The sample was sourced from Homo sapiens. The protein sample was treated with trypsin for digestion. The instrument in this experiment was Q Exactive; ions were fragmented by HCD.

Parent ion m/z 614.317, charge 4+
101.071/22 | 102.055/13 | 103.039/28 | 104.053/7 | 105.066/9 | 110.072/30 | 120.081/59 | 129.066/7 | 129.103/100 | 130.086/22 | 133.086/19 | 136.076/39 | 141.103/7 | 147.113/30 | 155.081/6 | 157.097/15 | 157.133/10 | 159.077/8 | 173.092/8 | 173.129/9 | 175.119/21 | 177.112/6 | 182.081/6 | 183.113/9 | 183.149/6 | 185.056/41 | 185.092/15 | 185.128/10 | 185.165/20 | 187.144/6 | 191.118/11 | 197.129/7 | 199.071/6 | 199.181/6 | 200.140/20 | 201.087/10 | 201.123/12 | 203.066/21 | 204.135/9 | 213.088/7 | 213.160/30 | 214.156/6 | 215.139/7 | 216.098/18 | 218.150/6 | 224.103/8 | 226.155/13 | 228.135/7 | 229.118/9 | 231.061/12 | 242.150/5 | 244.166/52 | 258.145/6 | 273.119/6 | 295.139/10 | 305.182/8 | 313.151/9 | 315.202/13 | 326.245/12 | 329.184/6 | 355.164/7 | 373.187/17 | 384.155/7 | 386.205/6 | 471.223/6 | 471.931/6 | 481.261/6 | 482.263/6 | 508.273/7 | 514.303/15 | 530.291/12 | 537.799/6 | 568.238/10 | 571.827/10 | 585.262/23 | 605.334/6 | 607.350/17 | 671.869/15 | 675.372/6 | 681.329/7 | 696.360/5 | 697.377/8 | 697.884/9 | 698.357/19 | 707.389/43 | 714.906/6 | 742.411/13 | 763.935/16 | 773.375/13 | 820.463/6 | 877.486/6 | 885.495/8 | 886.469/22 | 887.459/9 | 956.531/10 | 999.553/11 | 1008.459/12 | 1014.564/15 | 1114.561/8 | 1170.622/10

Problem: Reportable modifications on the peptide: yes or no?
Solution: None to report.

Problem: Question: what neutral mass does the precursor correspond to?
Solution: The m/z less the proton mass (1.00728), all multiplied by 4, is 2453.239 Da.

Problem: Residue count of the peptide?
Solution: Residues: 23.

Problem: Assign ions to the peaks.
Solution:
m/z 147.113: y1
m/z 244.166: y2
m/z 315.202: y3
m/z 530.291: y5
m/z 773.375: y7
m/z 886.469: y8
m/z 1014.564: y9
m/z 571.827: y10++
m/z 607.350: y11++
m/z 671.869: y12++
m/z 707.389: y13++
m/z 471.931: y13+++
m/z 763.935: y14++
m/z 820.463: y15++
m/z 877.486: y16++
m/z 956.531: y18++
m/z 231.061: b2
m/z 129.103: y1-H2O
m/z 130.086: y1-NH3
m/z 226.155: y2-H2O
m/z 203.066: a2
m/z 273.119: internal-SAN
m/z 295.139: internal-PSQ-H2O
m/z 313.151: internal-PSQ
m/z 329.184: internal-EAK
m/z 386.205: internal-SANL
m/z 471.223: internal-PSQSA
m/z 585.262: internal-PSQSAN
m/z 101.071: imm Q
m/z 102.055: imm E

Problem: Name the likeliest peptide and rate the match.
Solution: DDPSQSANLLAEAKKLNESQAPK
Certainty: confident, 99%

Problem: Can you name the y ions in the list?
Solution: y1, y2, y3, y5, y7, y8, y9, y10, y11, y12, y13, y14, y15, y16 and y18.

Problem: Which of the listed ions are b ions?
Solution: b2.